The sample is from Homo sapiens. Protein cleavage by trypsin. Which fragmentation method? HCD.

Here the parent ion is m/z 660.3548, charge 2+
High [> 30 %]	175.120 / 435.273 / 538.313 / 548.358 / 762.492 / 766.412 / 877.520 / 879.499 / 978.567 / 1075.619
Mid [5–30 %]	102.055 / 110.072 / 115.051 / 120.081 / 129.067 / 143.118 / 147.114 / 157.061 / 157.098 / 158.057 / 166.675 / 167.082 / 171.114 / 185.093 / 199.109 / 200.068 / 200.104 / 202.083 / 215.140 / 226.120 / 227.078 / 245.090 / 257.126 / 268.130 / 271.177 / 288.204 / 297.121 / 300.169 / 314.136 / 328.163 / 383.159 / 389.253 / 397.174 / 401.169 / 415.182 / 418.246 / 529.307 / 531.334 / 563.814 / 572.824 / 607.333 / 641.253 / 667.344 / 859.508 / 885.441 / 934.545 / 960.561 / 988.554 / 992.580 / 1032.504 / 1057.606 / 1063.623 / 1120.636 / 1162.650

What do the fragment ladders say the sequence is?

Neutral mass 1318.695 Da (precursor m/z 660.3548, 2+).

Series: y; read from: C-terminus; start: water plus a proton (19.018):
y1 175.120: +156.102 = R
y2 288.204: +113.084 = L/I
y3 435.273: +147.069 = F
y4 548.358: +113.085 = L/I
y6 762.492: +214.134 = a gap that may be L/I + T (this step gives no order)
y7 877.520: +115.028 = D
y8 978.567: +101.047 = T
y9 1075.619: +97.052 = P
y10 1162.650: +87.031 = S
What remains between the final y ion and the whole peptide (MH+)? 157.05 = N with the terminal +43.01

b ions, from the N-terminus, starting at a proton (1.007):
b1 158.057: +157.050 = N with the terminal +43.01
b2 245.090: +87.033 = S
b(n) 885.441: +640.351 = unidentified residues
b(n) 1032.504: +147.063 = F
Gap between the last b ion and the whole peptide (MH+, less water): 269.19 = a gap that may be L/I + R (this step gives no order)

These singly charged ions give only part of the sequence: (carb)-NSPTD[214.134]LFLR. Read L as L or I.

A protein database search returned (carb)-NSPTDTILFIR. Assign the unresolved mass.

Gap 214.134 -> TI (214.132)
The whole peptide comes to 1318.688 Da, against 1318.695 measured.

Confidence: 99%
Assignments:
120.08: immonium F
157.10: int. SP-CO
158.06: b1
167.08: int. SP-H2O
171.11: int. PT-CO
175.12: y1
185.09: int. SP
199.11: int. PT
215.14: int. TI
227.08: b2-H2O
245.09: b2
271.18: y2-NH3
288.20: y2
314.14: int. PTD
401.17: int. SPTD
415.18: int. PTDT
418.25: y3-NH3
435.27: y3
529.31: y9-H2O^2
531.33: y4-NH3
538.31: y9^2
548.36: y4
572.82: y10-H2O^2
641.25: b6-H2O
762.49: y6
859.51: y7-H2O
877.52: y7
885.44: b8
960.56: y8-H2O
978.57: y8
1032.50: b9
1057.61: y9-H2O
1075.62: y9
1162.65: y10